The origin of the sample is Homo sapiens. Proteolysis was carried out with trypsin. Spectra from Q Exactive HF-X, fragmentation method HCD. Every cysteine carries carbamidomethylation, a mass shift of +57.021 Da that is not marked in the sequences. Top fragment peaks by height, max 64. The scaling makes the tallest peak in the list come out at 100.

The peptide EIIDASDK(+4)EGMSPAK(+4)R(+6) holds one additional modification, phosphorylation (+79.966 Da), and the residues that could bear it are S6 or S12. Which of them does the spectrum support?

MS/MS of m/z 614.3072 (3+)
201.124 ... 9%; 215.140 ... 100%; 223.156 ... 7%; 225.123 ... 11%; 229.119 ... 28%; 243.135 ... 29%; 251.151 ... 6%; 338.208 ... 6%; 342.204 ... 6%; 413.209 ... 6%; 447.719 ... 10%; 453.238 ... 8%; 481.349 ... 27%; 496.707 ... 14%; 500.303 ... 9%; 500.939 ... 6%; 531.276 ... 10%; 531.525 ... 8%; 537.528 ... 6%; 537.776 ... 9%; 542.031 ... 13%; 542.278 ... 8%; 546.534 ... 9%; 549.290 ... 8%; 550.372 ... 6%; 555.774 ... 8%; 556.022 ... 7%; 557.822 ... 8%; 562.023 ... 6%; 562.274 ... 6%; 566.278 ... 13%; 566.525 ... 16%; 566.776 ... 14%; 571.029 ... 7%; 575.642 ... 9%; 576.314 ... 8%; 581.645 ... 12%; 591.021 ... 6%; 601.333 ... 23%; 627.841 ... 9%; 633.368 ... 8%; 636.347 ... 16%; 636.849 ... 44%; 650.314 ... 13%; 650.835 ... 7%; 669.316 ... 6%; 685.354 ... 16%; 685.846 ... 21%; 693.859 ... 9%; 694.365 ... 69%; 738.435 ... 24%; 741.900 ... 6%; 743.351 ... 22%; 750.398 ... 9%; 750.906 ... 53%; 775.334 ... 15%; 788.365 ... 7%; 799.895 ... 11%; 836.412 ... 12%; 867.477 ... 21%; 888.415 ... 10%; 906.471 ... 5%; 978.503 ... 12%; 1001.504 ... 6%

The evidence from y9²⁺ at 549.290 and y7 at 836.412 fits S12 and not S6. EIIDASDK(+4)EGMS(ph)PAK(+4)R(+6), modified at S12.

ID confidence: secure, 99%
Assignments:
mz,ion
481.349,y4
836.412,y7
549.290,y9²⁺
650.314,y11²⁺
685.846,y12²⁺
743.351,y13²⁺
799.895,y14²⁺
243.135,b2
542.278,b5
550.372,y5-H3PO4
738.435,y7-H3PO4
867.477,y8-H3PO4
500.303,y9-H3PO4²⁺
557.822,y10-H3PO4²⁺
601.333,y11-H3PO4²⁺
636.849,y12-H3PO4²⁺
694.365,y13-H3PO4²⁺
750.906,y14-H3PO4²⁺
225.123,b2-H2O
338.208,b3-H2O
453.238,b4-H2O
215.140,a2
581.645,precursor-H3PO4³⁺
201.124,internal ID-CO
229.119,internal ID
342.204,internal IID